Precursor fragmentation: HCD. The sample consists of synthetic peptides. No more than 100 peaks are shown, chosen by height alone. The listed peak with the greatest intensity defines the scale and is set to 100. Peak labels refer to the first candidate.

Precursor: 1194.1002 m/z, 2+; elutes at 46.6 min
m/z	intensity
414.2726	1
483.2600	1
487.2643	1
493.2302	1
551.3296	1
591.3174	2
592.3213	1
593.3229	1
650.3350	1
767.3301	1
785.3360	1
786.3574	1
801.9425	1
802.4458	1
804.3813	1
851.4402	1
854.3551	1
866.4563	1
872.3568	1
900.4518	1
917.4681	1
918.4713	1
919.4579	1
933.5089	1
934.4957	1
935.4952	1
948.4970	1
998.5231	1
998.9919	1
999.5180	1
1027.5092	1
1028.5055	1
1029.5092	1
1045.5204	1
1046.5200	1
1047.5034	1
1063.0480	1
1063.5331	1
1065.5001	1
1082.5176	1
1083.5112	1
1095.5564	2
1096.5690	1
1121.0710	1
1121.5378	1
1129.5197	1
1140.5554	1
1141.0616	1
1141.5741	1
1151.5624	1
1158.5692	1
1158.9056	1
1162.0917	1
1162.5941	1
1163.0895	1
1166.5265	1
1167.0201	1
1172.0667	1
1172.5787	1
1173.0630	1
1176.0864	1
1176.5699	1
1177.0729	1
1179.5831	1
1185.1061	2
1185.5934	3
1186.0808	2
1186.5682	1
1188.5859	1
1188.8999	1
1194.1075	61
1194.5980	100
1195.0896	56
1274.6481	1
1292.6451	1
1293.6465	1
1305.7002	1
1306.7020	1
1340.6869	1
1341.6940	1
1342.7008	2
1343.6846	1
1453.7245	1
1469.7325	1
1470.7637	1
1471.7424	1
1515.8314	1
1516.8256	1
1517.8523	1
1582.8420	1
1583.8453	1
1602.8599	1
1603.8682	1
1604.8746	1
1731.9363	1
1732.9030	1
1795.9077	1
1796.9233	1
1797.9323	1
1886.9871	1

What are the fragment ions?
{"414.2726": "y4", "551.3296": "y5", "851.4402": "y8", "998.5231": "y9", "1095.5564": "y10", "1305.7002": "y12", "1515.8314": "y14", "1602.8599": "y15", "801.9425": "y15^2", "1731.9363": "y16", "866.4563": "y16^2", "1063.0480": "y19^2", "493.2302": "b4", "785.3360": "b6", "872.3568": "b7", "1082.5176": "b9", "1179.5831": "b10", "1292.6451": "b11", "1121.0710": "b20^2", "767.3301": "b6-H2O", "854.3551": "b7-H2O", "1274.6481": "b11-H2O", "1151.5624": "a10", "1185.1061": "parent-H2O^2", "1185.5934": "parent-NH3^2", "1194.1075": "parent^2", "802.4458": "y15^2+i", "999.5180": "y9+i", "1096.5690": "y10+i", "1293.6465": "b11+i", "1306.7020": "y12+i", "1516.8256": "y14+i", "1603.8682": "y15+i", "1604.8746": "y15+2i"}

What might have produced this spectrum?
VYETYESPLPIPFGQDHGPLK - almost certain, 99%

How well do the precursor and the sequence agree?
Error in ppm: +0.6 (calculated m/z 1194.0995).

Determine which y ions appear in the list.
y4, y5, y8, y9, y10, y12, y14, y15, y16 and y19.

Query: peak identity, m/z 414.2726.
The peak at m/z 414.2726 comes from y4, that is, the last 4 residues (GPLK), charge 1+.

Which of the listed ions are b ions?
b4, b6, b7, b9, b10, b11 and b20.